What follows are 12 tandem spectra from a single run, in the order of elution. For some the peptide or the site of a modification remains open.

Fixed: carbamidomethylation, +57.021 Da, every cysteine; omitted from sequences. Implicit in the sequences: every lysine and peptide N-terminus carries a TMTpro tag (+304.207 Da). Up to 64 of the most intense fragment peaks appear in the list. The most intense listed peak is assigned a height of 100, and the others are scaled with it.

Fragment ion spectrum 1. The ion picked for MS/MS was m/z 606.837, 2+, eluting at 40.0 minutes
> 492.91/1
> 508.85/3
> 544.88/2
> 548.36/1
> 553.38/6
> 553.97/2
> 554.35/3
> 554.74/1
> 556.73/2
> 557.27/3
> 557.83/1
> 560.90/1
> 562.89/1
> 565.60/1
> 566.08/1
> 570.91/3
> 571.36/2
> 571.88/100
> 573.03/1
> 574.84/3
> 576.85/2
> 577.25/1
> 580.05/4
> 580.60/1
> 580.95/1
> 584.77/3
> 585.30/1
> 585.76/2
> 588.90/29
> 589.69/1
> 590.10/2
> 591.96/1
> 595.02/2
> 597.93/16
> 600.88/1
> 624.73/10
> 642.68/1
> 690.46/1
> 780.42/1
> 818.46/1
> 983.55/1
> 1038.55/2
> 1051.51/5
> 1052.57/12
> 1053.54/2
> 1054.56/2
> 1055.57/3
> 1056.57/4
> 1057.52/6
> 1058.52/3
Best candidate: GAGVTQGYR (55%)
Identified fragments:
precursor-H2O 2+ 597.93

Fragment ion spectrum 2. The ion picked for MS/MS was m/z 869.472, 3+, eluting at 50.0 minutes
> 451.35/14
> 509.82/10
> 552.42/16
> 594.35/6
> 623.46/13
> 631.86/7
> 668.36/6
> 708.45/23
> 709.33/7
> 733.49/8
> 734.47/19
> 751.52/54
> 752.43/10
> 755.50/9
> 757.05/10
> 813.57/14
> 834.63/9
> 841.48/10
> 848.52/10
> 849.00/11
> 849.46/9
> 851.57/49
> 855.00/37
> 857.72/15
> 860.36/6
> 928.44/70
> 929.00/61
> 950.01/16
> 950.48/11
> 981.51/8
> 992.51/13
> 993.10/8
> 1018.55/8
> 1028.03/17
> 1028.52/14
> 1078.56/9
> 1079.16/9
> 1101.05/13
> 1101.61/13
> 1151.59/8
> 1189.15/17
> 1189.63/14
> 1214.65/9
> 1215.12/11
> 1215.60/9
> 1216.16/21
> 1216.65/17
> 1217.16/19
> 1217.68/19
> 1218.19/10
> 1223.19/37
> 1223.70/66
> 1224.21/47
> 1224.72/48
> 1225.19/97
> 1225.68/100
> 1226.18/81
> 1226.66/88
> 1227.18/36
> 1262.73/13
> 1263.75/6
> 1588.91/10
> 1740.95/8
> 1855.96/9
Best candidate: TTSNPGRPAGTPALDDQATK (99%)
Modified residues: only the fixed ones
Chemical formula: C98[13C]14H186N28[15N]4O38
Calculated mass: 2605.3957 Da
Cleavages seen: 12 of 19
Protein: Alkaline phosphatase (KY5_4199c, A0A291QCJ4)
Residues: 291-310
Identified fragments:
y1 451.35
b7 2+ 509.82
y2 552.42
b3 594.35
y3 623.46
y9 2+ 631.86
b4 708.45
b4 13C 709.33
y4-H2O 733.49
y4-NH3 or y19 3+ 734.47
y4 751.52
y4 13C 752.43
b13 2+ 757.05
b14 2+ 813.57
y5-H2O 848.52
b16 2+ 928.44
y16 2+ 950.01
y6 981.51
b17 2+ 992.51
b7 1018.55
b18 2+ 1028.03
b19 2+ 1078.56
y19 2+ 1101.05
b10-H2O 1225.68
y9 1262.73
y9 13C 1263.75
y13 1588.91
b15 1740.95
b16 1855.96

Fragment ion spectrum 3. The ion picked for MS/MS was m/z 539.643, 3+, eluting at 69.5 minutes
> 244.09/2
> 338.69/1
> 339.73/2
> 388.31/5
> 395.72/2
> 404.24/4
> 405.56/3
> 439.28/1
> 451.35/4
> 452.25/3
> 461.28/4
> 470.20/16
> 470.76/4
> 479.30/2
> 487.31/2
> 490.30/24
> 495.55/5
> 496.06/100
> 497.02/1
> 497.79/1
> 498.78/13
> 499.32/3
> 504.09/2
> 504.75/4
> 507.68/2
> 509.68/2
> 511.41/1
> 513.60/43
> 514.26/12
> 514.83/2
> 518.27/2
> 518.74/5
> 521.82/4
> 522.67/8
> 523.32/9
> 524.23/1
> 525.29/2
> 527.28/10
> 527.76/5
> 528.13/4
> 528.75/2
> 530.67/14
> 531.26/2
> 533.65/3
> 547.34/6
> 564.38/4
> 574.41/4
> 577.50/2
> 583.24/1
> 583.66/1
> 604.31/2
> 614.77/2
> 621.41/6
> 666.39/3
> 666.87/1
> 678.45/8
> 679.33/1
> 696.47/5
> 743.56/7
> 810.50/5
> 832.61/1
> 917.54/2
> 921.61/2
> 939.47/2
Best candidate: DYLNEGGKL (90%)
Modified residues: only the fixed ones
Chemical formula: C60[13C]14H119N13[15N]4O22
Calculated mass: 1615.9067 Da
Cleavages seen: 6 of 8
Protein: Zinc carboxypeptidase (KY5_1872c, A0A291Q522)
Residues: 634-642
Identified fragments:
y4 2+ 339.73
y5 2+ 404.24
b5 2+ 470.20
b6 2+ 498.78
b7 2+ 527.28
y2 564.38
y3 621.41
y4 or b3-H2O 678.45
b3 696.47
b8 2+ 743.56
b4 810.50

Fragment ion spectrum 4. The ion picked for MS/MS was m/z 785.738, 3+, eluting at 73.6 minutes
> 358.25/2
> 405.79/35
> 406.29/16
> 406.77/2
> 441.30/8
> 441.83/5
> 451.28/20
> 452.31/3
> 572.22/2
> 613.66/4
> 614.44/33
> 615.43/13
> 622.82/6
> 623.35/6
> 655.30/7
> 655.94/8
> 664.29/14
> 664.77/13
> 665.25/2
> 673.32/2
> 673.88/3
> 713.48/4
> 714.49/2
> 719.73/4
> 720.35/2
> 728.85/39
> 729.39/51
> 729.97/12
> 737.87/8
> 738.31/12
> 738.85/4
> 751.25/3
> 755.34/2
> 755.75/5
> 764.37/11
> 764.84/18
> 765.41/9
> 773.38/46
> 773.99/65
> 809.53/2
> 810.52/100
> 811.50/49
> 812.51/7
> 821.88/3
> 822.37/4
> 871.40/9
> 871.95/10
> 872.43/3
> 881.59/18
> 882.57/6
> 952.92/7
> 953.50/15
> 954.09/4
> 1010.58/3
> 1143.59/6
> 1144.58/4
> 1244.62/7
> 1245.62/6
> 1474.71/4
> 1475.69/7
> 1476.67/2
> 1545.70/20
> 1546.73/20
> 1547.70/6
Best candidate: YWDTSDATTEAPVYK (99%)
Modified residues: only the fixed ones
Chemical formula: C95[13C]14H161N19[15N]4O34
Calculated mass: 2354.1927 Da
Cleavages seen: 8 of 14
Protein: Maltose/maltodextrin ABC transporter, substrate binding periplasmic protein MalE (KY5_2223, A0A291Q685)
Residues: 45-59
Identified fragments:
y4 2+ 405.79
y5 2+ 441.30
y1 451.28
y1 13C 452.31
b7 2+ 572.22
y2 614.44
y2 13C 615.43
b8 2+ 622.82
b9-H2O 2+ 664.29
b9 2+ 673.32
y3 713.48
b10-H2O 2+ 728.85
b10 2+ 738.31
b11-H2O 2+ 764.37
b11 2+ 773.38
y4 810.52
y4 13C 811.50
b12 2+ 821.88
b13 2+ 871.40
y5 881.59
y5 13C 882.57
b14 2+ 952.92
y6 1010.58
b7 1143.59
b7 13C 1144.58
b8 1244.62
b8 13C 1245.62
b10 1474.71
b11 1545.70
b11 13C 1546.73

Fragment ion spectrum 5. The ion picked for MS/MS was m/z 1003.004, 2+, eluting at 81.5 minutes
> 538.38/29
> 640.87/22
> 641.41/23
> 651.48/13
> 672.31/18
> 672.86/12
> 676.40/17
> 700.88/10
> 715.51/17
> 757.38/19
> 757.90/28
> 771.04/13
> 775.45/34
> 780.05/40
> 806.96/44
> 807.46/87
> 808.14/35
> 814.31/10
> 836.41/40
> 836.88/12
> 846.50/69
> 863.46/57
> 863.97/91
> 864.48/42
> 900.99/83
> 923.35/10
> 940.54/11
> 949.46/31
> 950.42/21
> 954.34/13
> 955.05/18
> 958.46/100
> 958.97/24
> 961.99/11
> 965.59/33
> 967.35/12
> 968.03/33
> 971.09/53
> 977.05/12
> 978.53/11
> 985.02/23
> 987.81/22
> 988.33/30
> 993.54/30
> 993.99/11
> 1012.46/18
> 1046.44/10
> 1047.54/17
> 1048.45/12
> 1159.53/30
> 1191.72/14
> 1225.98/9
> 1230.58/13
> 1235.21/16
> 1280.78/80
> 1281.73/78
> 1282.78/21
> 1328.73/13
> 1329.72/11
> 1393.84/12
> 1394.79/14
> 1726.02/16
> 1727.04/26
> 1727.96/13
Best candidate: GQWVAFPTHTELEDA (99%)
Modified residues: only the fixed ones
Chemical formula: C85[13C]7H134N20[15N]2O28
Calculated mass: 2003.9913 Da
Cleavages seen: 11 of 14
Protein: Polyribonucleotide nucleotidyltransferase (pnp, A0ABY3WHJ1)
Residues: 166-180
Identified fragments:
b3 676.40
b10 2+ 715.51
b4-H2O 757.38
b4 775.45
b11 2+ 780.05
y7 814.31
b12 2+ 836.41
b5 846.50
b13 2+ 900.99
b14 2+ 958.46
a6 965.59
b6 993.54
precursor-H2O 2+ 993.99
y9 1012.46
y10 1159.53
b8 1191.72
y11 1230.58
b9 1328.73

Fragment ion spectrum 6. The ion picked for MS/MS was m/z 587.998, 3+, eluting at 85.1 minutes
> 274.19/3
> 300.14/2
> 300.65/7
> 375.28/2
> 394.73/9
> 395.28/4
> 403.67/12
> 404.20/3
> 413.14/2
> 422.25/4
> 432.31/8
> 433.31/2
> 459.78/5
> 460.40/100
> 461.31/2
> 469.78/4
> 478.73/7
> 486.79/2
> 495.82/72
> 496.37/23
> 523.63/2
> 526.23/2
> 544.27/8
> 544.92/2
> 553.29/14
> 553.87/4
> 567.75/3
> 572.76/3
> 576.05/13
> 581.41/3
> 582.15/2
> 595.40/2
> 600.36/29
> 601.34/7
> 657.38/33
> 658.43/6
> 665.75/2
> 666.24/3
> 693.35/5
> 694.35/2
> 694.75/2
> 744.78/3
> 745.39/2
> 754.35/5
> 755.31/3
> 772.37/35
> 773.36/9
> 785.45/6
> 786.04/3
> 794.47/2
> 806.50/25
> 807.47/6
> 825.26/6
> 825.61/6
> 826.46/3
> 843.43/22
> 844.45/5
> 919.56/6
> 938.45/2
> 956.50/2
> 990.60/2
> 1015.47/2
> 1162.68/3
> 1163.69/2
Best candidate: TWTLLADGPAGTVR (99%)
Modified residues: only the fixed ones
Chemical formula: C73[13C]7H129N19[15N]2O23
Calculated mass: 1760.9746 Da
Cleavages seen: 10 of 13
Protein: Flagellar hook-length control protein FliK (KY5_7610, A0A291QM47)
Residues: 40-53
Identified fragments:
y2 274.19
y6 2+ 300.65
y3 375.28
b4 2+ 403.67
y9 2+ 422.25
y4 432.31
y4 13C 433.31
b5 2+ 460.40
y10 2+ 478.73
b6 2+ 495.82
b7-H2O 2+ 544.27
b7 2+ 553.29
y6 600.36
y6 13C 601.34
y7 657.38
y7 13C 658.43
b3 693.35
b3 13C 694.35
y8-H2O 754.35
y8-H2O 13C 755.31
y8 772.37
y8 13C 773.36
b13-H2O 2+ 785.45
b13 2+ 794.47
b4 806.50
b4 13C 807.47
y9 843.43
y9 13C 844.45
b5 919.56
y10 956.50
b6 990.60
b8 1162.68
b8 13C 1163.69

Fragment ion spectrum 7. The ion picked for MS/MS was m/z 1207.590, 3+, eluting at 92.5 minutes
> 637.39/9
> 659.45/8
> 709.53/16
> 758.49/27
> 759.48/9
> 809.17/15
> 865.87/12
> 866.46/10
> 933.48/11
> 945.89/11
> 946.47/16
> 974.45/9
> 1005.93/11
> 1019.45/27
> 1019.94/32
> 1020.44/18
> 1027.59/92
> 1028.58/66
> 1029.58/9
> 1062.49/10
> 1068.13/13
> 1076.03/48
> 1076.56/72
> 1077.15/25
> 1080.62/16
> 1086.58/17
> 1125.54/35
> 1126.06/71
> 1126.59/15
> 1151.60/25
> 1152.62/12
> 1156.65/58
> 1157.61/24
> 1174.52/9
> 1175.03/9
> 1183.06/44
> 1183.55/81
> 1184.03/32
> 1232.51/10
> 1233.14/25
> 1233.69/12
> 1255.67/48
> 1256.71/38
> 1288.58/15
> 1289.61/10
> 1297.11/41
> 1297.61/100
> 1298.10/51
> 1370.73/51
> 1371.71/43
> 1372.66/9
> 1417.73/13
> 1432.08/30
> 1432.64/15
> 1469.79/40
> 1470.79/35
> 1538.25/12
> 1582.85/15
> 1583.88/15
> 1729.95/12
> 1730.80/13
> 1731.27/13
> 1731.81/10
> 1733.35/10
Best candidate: GQGEAWFAHEAQN(+0.98)CFIVDVEPGDVLTVNGR (55%) / GQGEAWFAHEAQ(+0.98)NCFIVDVEPGDVLTVNGR (30%) / GQGEAWFAHEAQNCFIVDVEPGDVLTVNGR via the M+1 peak (10%)
Protein: DUF124 domain-containing protein (KY5_2630, A0A291Q7X9)
Residues: 80-109
Identified fragments (best match):
y6 659.45
b10 2+ 709.53
y7 758.49
y7 13C 759.48
b12 2+ 809.17
b13 2+ 866.46
b6 933.48
b14 2+ 946.47
b15 2+ 1019.94
y10 1027.59
y10 13C 1028.58
b7-H2O 1062.49
b16 2+ 1076.56
b7 1080.62
b17 2+ 1126.06
b8 1151.60
b8 13C 1152.62
y11 1156.65
y11 13C 1157.61
b18-NH3 2+ or b18-H2O 2+ 1175.03
b18 2+ 1183.55
b19 2+ 1233.14
y12 1255.67
y12 13C 1256.71
b9 or b20-H2O 2+ 1288.58
b20 2+ 1297.61
y13 1370.73
y13 13C 1371.71
b10 1417.73
b23 2+ 1432.08
y14 1469.79
y14 13C 1470.79
y15 1582.85
y15 13C 1583.88
y16 1729.95
y16 13C 1730.80

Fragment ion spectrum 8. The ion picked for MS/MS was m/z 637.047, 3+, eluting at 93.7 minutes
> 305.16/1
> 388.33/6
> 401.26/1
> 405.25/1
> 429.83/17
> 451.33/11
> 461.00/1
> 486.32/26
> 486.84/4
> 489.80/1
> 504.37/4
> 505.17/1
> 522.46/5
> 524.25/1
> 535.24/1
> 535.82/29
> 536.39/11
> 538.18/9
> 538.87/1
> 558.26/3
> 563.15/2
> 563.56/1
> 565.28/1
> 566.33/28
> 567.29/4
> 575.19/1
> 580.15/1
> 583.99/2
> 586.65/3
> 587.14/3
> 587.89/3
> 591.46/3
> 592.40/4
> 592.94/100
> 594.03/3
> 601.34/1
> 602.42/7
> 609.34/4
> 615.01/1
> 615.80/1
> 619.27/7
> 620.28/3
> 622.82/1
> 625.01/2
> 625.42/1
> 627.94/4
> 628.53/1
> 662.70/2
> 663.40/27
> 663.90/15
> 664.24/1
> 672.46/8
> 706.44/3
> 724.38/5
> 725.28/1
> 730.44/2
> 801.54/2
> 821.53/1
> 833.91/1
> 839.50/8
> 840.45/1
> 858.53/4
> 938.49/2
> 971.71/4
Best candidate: VLAAAAGLVDSAKD (90%)
Modified residues: only the fixed ones
Chemical formula: C72[13C]14H147N17[15N]4O26
Calculated mass: 1908.1177 Da
Cleavages seen: 6 of 13
Protein: Alanine--tRNA ligase (alaS, A0A291Q3J4)
Residues: 763-776
Identified fragments:
b7 2+ 429.83
b8 2+ 486.32
b9 2+ 535.82
y2 566.33
y2 13C 567.29
b10 2+ or b13 3+ 592.94
b11-H2O 2+ 627.94
b12-H2O 2+ 663.40
b12 2+ 672.46
y4-H2O 706.44
y4 724.38
y4 13C 725.28
b6 801.54
y5 839.50
y5 13C 840.45
b7 858.53
b8 971.71

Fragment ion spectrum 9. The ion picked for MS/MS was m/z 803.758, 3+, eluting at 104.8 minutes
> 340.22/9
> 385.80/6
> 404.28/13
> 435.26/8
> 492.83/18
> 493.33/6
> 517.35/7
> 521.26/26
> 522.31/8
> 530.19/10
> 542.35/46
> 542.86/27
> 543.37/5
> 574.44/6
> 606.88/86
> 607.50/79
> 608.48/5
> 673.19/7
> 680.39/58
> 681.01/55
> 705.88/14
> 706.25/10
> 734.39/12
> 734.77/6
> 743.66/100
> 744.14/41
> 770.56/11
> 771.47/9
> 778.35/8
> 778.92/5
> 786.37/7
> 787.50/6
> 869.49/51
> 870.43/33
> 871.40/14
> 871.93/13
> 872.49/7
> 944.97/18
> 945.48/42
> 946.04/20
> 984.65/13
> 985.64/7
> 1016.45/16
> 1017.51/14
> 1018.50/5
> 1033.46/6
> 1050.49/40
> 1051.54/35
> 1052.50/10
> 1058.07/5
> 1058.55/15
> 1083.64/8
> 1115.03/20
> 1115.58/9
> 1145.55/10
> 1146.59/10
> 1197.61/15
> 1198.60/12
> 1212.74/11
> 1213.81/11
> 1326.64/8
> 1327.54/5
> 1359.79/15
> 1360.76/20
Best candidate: VIGPVVDVEFPVDAM(+15.99)PEIY (90%)
Modified residues: oxidation on M15
Chemical formula: C106[13C]7H174N20[15N]2O33S
Calculated mass: 2408.2510 Da
Cleavages seen: 14 of 18
Protein: ATP synthase subunit beta (atpD, A0ABY3WJ22)
Residues: 17-35
Identified fragments:
b5 2+ 385.80
b1 404.28
b6 2+ 435.26
b7 2+ 492.83
b2 517.35
y4 521.26
y4 13C 522.31
b8 2+ 542.35
b3 574.44
b9 2+ 606.88
b10 2+ 680.39
b5 770.56
b12 2+ 778.35
b6 869.49
b6 13C 870.43
b14 2+ 871.93
b15 2+ 945.48
b7 984.65
b7 13C 985.64
y9 1050.49
b17 2+ 1058.55
b8 1083.64
b18 2+ 1115.03
y10 1197.61
y10 13C 1198.60
b9 1212.74
y11 1326.64
y11 13C 1327.54
b10 1359.79

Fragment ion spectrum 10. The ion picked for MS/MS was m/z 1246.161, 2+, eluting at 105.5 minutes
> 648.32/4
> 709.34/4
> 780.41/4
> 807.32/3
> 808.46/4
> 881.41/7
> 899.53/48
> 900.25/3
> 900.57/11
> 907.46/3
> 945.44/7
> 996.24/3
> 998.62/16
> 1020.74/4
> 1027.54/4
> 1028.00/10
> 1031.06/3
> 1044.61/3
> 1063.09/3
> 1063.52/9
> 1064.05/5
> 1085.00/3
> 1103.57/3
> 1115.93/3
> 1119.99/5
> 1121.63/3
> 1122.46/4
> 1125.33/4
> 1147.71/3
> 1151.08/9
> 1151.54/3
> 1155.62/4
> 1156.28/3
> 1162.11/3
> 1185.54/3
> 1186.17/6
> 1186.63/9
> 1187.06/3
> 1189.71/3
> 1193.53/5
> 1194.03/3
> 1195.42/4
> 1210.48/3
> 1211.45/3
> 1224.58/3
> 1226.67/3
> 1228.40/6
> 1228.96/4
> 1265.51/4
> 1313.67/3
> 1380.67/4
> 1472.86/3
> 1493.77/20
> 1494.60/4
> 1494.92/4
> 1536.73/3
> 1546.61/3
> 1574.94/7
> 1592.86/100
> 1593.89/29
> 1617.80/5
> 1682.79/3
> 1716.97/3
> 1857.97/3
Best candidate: DSATEVLTGSDLVPGLADALAAT (90%)
Modified residues: only the fixed ones
Chemical formula: C101[13C]7H180N24[15N]2O40
Calculated mass: 2490.3026 Da
Cleavages seen: 8 of 22
Protein: Uncharacterized protein (KY5_5325c, A0A291QFW0)
Residues: 155-177
Identified fragments:
a5 780.41
b5 808.46
y10-H2O 881.41
y10 899.53
b6 907.46
y11 998.62
b8-H2O 1103.57
b8 1121.63
y13 1226.67
y14 1313.67
b11 1380.67
b12 1493.77
b12 13C 1494.60
b13-H2O 1574.94
b13 1592.86
b13 13C 1593.89

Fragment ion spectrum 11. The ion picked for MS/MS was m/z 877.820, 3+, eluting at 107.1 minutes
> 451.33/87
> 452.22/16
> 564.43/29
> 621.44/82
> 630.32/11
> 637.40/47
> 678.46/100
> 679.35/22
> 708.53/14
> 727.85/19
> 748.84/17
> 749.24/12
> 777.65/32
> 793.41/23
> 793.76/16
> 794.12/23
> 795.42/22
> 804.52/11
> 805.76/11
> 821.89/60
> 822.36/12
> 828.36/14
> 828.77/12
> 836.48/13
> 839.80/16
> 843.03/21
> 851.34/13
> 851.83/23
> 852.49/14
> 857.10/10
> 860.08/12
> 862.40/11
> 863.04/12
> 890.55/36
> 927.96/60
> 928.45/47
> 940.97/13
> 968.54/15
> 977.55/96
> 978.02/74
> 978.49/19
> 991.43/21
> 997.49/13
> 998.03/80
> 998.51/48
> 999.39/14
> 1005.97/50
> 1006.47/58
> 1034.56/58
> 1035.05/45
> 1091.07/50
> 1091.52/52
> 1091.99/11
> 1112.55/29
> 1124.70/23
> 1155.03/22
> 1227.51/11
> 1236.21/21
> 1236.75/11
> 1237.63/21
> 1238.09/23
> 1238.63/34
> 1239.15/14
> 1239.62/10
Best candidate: M(+15.99)EGVDFLDSTGLGVLVGGLK (99%)
Modified residues: oxidation on M1
Chemical formula: C105[13C]14H197N23[15N]4O36S
Calculated mass: 2630.4486 Da
Cleavages seen: 12 of 19
Identified fragments:
y1 451.33
y2 564.43
y3 621.44
y4 678.46
y4 13C 679.35
b10 2+ 708.53
y5 777.65
b12 2+ 793.41
b13 2+ 821.89
b5 852.49
b14-H2O 2+ 862.40
y6 or y15 2+ 890.55
b15 2+ 927.96
b16-H2O 2+ 968.54
b16 2+ 977.55
y17 2+ 998.03
b17 2+ 1006.47
b18 2+ 1034.56
b19 2+ 1091.52
b7 1112.55
b8 1227.51

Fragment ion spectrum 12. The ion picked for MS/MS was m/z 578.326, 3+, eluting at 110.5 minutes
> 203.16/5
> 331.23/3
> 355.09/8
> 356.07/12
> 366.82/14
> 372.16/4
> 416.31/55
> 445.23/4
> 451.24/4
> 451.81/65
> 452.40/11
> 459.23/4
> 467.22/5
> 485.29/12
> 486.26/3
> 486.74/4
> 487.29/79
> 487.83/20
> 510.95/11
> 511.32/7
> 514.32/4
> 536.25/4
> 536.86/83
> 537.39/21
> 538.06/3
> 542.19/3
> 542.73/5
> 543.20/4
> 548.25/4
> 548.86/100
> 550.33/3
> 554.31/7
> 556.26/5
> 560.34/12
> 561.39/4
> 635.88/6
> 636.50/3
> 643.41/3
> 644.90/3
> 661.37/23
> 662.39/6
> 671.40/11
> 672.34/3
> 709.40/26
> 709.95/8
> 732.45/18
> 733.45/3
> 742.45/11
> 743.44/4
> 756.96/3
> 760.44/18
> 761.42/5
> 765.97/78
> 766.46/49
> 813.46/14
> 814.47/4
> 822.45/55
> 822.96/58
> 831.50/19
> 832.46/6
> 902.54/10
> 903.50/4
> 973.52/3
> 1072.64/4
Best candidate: GIDAAVAAVSEELLA (90%)
Modified residues: only the fixed ones
Chemical formula: C70[13C]7H130N16[15N]2O26
Calculated mass: 1731.9579 Da
Cleavages seen: 8 of 14
Protein: Chaperonin GroEL (groEL, A0A291QDT9)
Residues: 118-132
Identified fragments:
y2 203.16
b5 2+ 366.82
b6 2+ or y8 2+ 416.31
y4 445.23
b7 2+ 451.81
b8 2+ 487.29
b9 2+ 536.86
y5-H2O 556.26
b11-H2O 2+ 635.88
b11 2+ 644.90
y6 or b4 661.37
b12 2+ 709.40
b5 732.45
b5 13C 733.45
y7-H2O 742.45
y7-H2O 13C 743.44
b13-H2O 2+ 756.96
y7 760.44
y7 13C 761.42
b13 2+ 765.97
b14 2+ 822.96
y8 or b6 831.50
y9 or b7 902.54
b8 973.52

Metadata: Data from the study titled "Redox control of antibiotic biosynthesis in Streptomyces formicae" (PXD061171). The sample was taken from Streptomyces formicae. Proteins were subjected to digestion with trypsin. The mass spectrometer used was Orbitrap Eclipse, with CID as the fragmentation method. The fragment scans are low resolution (about ±0.5 m/z).